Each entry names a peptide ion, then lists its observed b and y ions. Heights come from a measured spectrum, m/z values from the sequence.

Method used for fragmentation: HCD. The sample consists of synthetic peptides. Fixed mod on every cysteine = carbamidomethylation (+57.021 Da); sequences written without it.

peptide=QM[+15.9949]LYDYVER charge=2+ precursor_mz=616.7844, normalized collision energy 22
175.1190 / 11 y(1)
276.1013 / 19 b(2)
304.1616 / 27 y(2)
389.1853 / 8 b(3)
403.2299 / 31 y(3)
422.6954 / 2 y(6)++
479.2375 / 14 y(7)++
552.2487 / 3 b(4)
552.7551 / 5 y(8)++
566.2933 / 48 y(4)
667.2756 / 4 b(5)
681.3203 / 100 y(5)
844.3835 / 74 y(6)
929.4073 / 1 b(7)
957.4677 / 52 y(7)
1104.5031 / 2 y(8)

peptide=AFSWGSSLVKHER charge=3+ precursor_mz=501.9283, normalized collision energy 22
175.1190 / 1 y(1)
219.1128 / 14 b(2)
306.1448 / 4 b(3)
434.7536 / 1 y(7)++
441.2205 / 1 y(3)
506.7803 / 18 y(9)++
569.3154 / 1 y(4)
599.8200 / 18 y(10)++
643.3360 / 100 y(11)++
716.8702 / 3 y(12)++
1012.5534 / 1 y(9)

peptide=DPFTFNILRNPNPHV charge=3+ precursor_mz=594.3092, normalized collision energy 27
118.0863 / 1 y(1)
213.0870 / 27 b(2)
255.1452 / 3 y(2)
282.1505 / 2 y(5)++
352.1979 / 17 y(3)
360.1554 / 17 b(3)
417.2225 / 3 y(7)++
461.2031 / 11 b(4)
473.7645 / 7 y(8)++
530.3065 / 5 y(9)++
552.7955 / 2 b(9)++
563.2936 / 8 y(5)
587.3280 / 20 y(10)++
608.2715 / 1 b(5)
609.8170 / 4 b(10)++
658.3433 / 2 b(11)++
660.8622 / 64 y(11)++
677.3365 / 3 y(6)
711.3860 / 100 y(12)++
715.3647 / 4 b(12)++
722.3144 / 1 b(6)
784.9202 / 77 y(13)++
832.4206 / 1 b(14)++
833.4377 / 4 y(7)
833.4467 / 4 y(14)++
835.3985 / 1 b(7)
946.5217 / 3 y(8)
1059.6058 / 1 y(9)
1218.6266 / 2 b(10)

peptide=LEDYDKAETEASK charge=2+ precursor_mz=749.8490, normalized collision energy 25
147.1128 / 14 y(1)
234.1448 / 25 y(2)
243.1339 / 24 b(2)
305.1819 / 22 y(3)
358.1609 / 26 b(3)
432.2271 / 4 y(8)++
434.2245 / 5 y(4)
489.7405 / 4 y(9)++
521.2242 / 3 b(4)
535.2722 / 16 y(5)
571.2722 / 25 y(10)++
597.7617 / 3 b(10)++
628.7857 / 100 y(11)++
633.2802 / 4 b(11)++
636.2512 / 22 b(5)
664.3148 / 13 y(6)
676.7963 / 2 b(12)++
693.3070 / 38 y(12)++
735.3519 / 38 y(7)
764.3461 / 6 b(6)
835.3832 / 11 b(7)
863.4469 / 29 y(8)
964.4258 / 13 b(8)
978.4738 / 26 y(9)
1065.4735 / 4 b(9)
1141.5371 / 14 y(10)
1194.5161 / 11 b(10)
1256.5641 / 27 y(11)
1265.5532 / 12 b(11)
1352.5852 / 11 b(12)
1385.6067 / 2 y(12)

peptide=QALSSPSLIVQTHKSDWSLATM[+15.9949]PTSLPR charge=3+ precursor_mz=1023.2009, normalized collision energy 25
175.1190 / 17 y(1)
200.1030 / 41 b(2)
272.1717 / 19 y(2)
313.1870 / 53 b(3)
400.2191 / 15 b(4)
670.3882 / 43 y(6)
817.4236 / 19 y(7)
921.9620 / 14 y(16)++
1036.5151 / 16 y(18)++
1086.0493 / 21 y(19)++
1142.5913 / 17 y(20)++
1199.6072 / 14 b(22)++
1291.1758 / 100 y(23)++
1334.6918 / 25 y(24)++
1378.2078 / 59 y(25)++
1434.7499 / 25 y(26)++

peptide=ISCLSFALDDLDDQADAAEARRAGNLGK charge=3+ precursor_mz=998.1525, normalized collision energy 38
147.1128 / 6 y(1)
201.1234 / 34 b(2)
204.1343 / 12 y(2)
216.1343 / 2 y(4)++
280.1635 / 7 y(6)++
317.2183 / 5 y(3)
361.1540 / 59 b(3)
436.2647 / 3 y(8)++
471.7832 / 9 y(9)++
474.2381 / 4 b(4)
488.2827 / 4 y(5)
559.3198 / 7 y(6)
607.3416 / 100 y(12)++
664.8551 / 10 y(13)++
715.4210 / 10 y(7)
764.4030 / 84 y(15)++
821.9164 / 56 y(16)++
879.4299 / 8 y(17)++
935.9719 / 37 y(18)++
942.5591 / 14 y(9)
993.4854 / 25 y(19)++
1050.9989 / 20 y(20)++
1107.5409 / 15 y(21)++
1143.0594 / 18 y(22)++
1213.6760 / 20 y(12)
1216.5936 / 13 y(23)++
1217.5688 / 12 b(22)++
1260.1096 / 14 y(24)++
1316.6517 / 3 y(25)++

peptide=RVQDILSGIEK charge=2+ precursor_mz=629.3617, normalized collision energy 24
147.1128 / 73 y(1)
276.1554 / 54 y(2)
446.2609 / 11 y(4)
499.2623 / 82 b(4)
533.2930 / 21 y(5)
612.3464 / 28 b(5)
646.3770 / 7 y(6)
725.4304 / 42 b(6)
759.4611 / 69 y(7)
812.4625 / 14 b(7)
869.4839 / 49 b(8)
982.5680 / 96 b(9)
1111.6106 / 100 b(10)

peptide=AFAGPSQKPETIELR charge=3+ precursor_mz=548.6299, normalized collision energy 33
175.1190 / 6 y(1)
219.1128 / 54 b(2)
265.6685 / 1 y(4)++
288.2030 / 18 y(2)
290.1499 / 8 b(3)
347.1714 / 3 b(4)
417.2456 / 5 y(3)
429.2400 / 3 y(7)++
493.2875 / 5 y(8)++
530.3297 / 3 y(4)
557.3168 / 3 y(9)++
600.8328 / 12 y(10)++
631.3774 / 9 y(5)
649.3591 / 38 y(11)++
677.8699 / 67 y(12)++
713.3884 / 100 y(13)++
760.4199 / 4 y(6)
786.9227 / 4 y(14)++
787.4097 / 3 b(8)
857.4727 / 88 y(7)
985.5677 / 15 y(8)
1113.6262 / 4 y(9)
1200.6583 / 4 y(10)

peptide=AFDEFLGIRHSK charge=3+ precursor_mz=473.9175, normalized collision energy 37
147.1128 / 57 y(1)
219.1128 / 19 b(2)
234.1448 / 17 y(2)
479.2851 / 21 y(8)++
527.3049 / 36 y(4)
543.8063 / 10 y(9)++
601.3198 / 29 y(10)++
640.3889 / 17 y(5)
697.4104 / 100 y(6)
810.4944 / 39 y(7)
957.5629 / 17 y(8)
1086.6055 / 11 y(9)

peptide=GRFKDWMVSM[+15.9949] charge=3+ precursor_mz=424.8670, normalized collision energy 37
166.0532 / 100 y(1)
214.1299 / 43 b(2)
253.0853 / 29 y(2)
302.6637 / 22 b(5)++
361.1983 / 21 b(3)
395.7034 / 16 b(6)++
461.2236 / 9 b(7)++
489.2932 / 35 b(4)
604.3202 / 64 b(5)
790.3995 / 23 b(6)
921.4399 / 14 b(7)

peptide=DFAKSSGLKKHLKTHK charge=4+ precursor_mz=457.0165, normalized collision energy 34
147.1128 / 41 y(1)
257.1608 / 3 y(4)++
263.1026 / 44 b(2)
284.1717 / 10 y(2)
313.7029 / 11 y(5)++
334.1397 / 5 b(3)
340.5539 / 2 y(8)+++
378.2486 / 4 y(9)+++
382.2323 / 17 y(6)++
385.2194 / 23 y(3)
397.2558 / 3 y(10)+++
426.2664 / 10 y(11)+++
438.2506 / 7 b(12)+++
446.2798 / 14 y(7)++
455.2771 / 14 y(12)+++
480.9489 / 6 b(13)+++
497.9755 / 36 y(13)+++
510.3273 / 22 y(8)++
513.3143 / 21 y(4)
521.6545 / 94 y(14)+++
531.8007 / 6 b(10)++
560.3177 / 27 b(15)+++
566.8693 / 4 y(9)++
570.6773 / 17 y(15)+++
595.3800 / 14 y(10)++
626.3984 / 10 y(5)
638.8961 / 17 y(11)++
656.8723 / 3 b(12)++
682.4120 / 100 y(12)++
693.3203 / 7 b(7)
746.4595 / 7 y(13)++
763.4573 / 13 y(6)
891.5523 / 4 y(7)
1062.5942 / 2 b(10)

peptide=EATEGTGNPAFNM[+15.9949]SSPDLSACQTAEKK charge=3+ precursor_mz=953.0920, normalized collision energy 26
147.1128 / 3 y(1)
201.0870 / 13 b(2)
275.2078 / 8 y(2)
302.1347 / 11 b(3)
404.2504 / 3 y(3)
431.1772 / 5 b(4)
432.7158 / 2 y(7)++
468.2344 / 4 y(8)++
475.2875 / 4 y(4)
488.1987 / 3 b(5)
511.7504 / 8 y(9)++
568.2924 / 6 y(10)++
576.3351 / 4 y(5)
589.2464 / 4 b(6)
625.8059 / 1 y(11)++
646.2679 / 3 b(7)
674.3323 / 25 y(12)++
704.3937 / 3 y(6)
717.8483 / 8 y(13)++
760.3108 / 16 b(8)
834.8820 / 4 y(15)++
864.4244 / 5 y(7)
891.9035 / 13 y(16)++
928.4007 / 18 b(10)
965.4377 / 15 y(17)++
1000.9562 / 7 y(18)++
1022.4935 / 10 y(9)
1049.4827 / 100 y(19)++
1075.4691 / 3 b(11)
1106.5040 / 10 y(20)++
1135.0148 / 27 y(21)++
1185.5387 / 9 y(22)++
1214.0494 / 33 y(23)++
1250.6045 / 1 y(11)
1278.5707 / 9 y(24)++
1329.0945 / 7 y(25)++
1347.6573 / 20 y(12)
1434.6893 / 4 y(13)
1521.7213 / 4 y(14)
1782.7997 / 2 y(16)

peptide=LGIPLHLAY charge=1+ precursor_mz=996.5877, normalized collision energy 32
182.0812 / 2 y(1)
284.1969 / 8 b(3)
381.2496 / 19 b(4)
494.3337 / 10 b(5)
503.2613 / 50 y(4)
616.3453 / 3 y(5)
631.3926 / 100 b(6)
713.3981 / 66 y(6)
744.4767 / 57 b(7)
815.5138 / 31 b(8)
826.4822 / 6 y(7)

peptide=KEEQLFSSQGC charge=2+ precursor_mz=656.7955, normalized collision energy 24
179.0485 / 54 y(1)
236.0699 / 100 y(2)
258.1448 / 3 b(2)
364.1285 / 20 y(3)
387.1874 / 6 b(3)
388.2029 / 1 b(6)++
431.7189 / 2 b(7)++
451.1606 / 22 y(4)
475.2349 / 1 b(8)++
515.2460 / 11 b(4)
538.1926 / 50 y(5)
539.2642 / 1 b(9)++
567.7749 / 8 b(10)++
628.3301 / 42 b(5)
685.2610 / 32 y(6)
775.3985 / 55 b(6)
798.3451 / 9 y(7)
862.4305 / 19 b(7)
926.4036 / 3 y(8)
949.4625 / 12 b(8)
1055.4463 / 1 y(9)
1077.5211 / 36 b(9)
1134.5426 / 17 b(10)